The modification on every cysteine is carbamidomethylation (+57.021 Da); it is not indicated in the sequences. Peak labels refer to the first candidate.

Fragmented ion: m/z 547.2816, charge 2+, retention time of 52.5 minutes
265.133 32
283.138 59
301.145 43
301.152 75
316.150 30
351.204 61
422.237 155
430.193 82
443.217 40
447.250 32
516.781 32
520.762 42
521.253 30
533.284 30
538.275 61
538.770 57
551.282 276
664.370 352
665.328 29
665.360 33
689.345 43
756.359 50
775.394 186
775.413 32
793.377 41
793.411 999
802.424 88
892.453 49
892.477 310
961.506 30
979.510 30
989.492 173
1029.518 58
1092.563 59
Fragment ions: y3 at 351.204, y4 at 422.237, y5 at 551.282, y6 at 664.370, y7 at 793.411, y8 at 892.477, y9 at 979.510, b3 at 301.152, b4 at 430.193, y7-H2O at 775.394, y9-H2O at 961.506, b3-H2O at 283.138, precursor-H2O++ at 538.275, precursor-NH3++ at 538.770, internal SVE at 316.150, internal EIEA at 443.217
Putative IDs: {"NSVEIEAFGK": 0.99}
Mods: none | Precursor error: +3.2 ppm | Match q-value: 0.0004 | Peptide ends: one end was not made by the enzyme | Order not fixed by the main ion series: F8-K10

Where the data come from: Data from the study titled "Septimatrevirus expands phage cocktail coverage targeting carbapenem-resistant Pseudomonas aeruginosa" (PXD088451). The protease here was trypsin. For these measurements the instrument was timsTOF HT.